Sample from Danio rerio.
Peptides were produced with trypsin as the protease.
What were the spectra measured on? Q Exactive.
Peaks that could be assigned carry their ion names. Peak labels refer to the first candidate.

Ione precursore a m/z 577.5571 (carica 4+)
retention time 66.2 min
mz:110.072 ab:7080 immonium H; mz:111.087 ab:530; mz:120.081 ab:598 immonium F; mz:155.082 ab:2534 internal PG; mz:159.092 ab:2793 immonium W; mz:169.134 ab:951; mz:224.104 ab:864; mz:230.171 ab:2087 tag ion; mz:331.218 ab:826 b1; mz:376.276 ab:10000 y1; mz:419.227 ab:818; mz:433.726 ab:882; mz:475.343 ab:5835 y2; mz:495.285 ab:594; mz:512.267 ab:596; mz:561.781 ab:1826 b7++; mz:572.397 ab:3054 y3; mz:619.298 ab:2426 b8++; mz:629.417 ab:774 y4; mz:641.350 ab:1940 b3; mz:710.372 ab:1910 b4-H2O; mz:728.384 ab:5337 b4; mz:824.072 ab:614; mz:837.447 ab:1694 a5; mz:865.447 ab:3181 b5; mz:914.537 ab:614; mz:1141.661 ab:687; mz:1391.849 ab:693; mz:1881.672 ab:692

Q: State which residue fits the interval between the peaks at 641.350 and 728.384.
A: Gap of 87.034 observed, consistent with residue mass 87.032 for serine (S).

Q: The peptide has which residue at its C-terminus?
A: Lysine (K)

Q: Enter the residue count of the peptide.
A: The peptide is 17 residues long.

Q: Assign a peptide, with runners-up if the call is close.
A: [TMT6plex]-TYFSHWADLSPGSGPVK[TMT6plex] (99%)

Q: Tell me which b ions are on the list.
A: b1, b3, b4, b5, b7 and b8.

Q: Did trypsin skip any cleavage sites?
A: No, none.

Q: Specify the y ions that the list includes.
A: y1, y2, y3 and y4.

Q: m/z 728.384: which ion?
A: For m/z 728.384, the assignment is b4: the first 4 residues (TYFS), charge 1+.